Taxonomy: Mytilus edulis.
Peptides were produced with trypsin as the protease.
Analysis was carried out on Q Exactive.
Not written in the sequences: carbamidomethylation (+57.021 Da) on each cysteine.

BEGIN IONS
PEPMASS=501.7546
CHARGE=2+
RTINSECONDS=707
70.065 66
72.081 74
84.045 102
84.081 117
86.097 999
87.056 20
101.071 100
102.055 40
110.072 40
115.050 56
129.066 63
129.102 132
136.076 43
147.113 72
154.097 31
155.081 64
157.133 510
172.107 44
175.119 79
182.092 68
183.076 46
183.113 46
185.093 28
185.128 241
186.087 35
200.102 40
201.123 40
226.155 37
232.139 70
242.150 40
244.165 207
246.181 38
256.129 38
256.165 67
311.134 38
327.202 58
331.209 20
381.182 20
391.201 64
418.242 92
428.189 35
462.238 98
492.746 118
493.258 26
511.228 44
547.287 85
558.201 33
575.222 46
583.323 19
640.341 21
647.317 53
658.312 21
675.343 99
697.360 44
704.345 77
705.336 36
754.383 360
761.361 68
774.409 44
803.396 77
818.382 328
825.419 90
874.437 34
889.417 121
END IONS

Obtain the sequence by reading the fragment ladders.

The precursor m/z of 501.7546 at charge 2+ translates to a neutral mass of 1001.495 Da.

Series: y; read from: C-terminus; start: water plus a proton (19.018):
y1 175.119: +156.101 = R
y2 232.139: +57.020 = G
y3 331.209: +99.070 = V
y4 418.242: +87.033 = S
y5 547.287: +129.045 = E
y6 675.343: +128.056 = Q
y7 803.396: +128.053 = Q
y8 874.437: +71.041 = A
Difference between MH+ and the last y ion: 128.06 = Q

We match the spectrum to QAQQESVGR, calculated mass 1001.489 Da.

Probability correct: 0.90
Ions assigned:
y1 175.119
y2 232.139
y3 331.209
y4 418.242
y5 547.287
y6 675.343
y7 803.396
y8 874.437
b2 200.102
y6-NH3 658.312
b2-H2O 182.092
b2-NH3 183.076
b3-NH3 311.134
a1 101.071
a2 172.107
prec-H2O++ 492.746
V immonium 72.081
E-H2O immonium 84.045
E immonium 102.055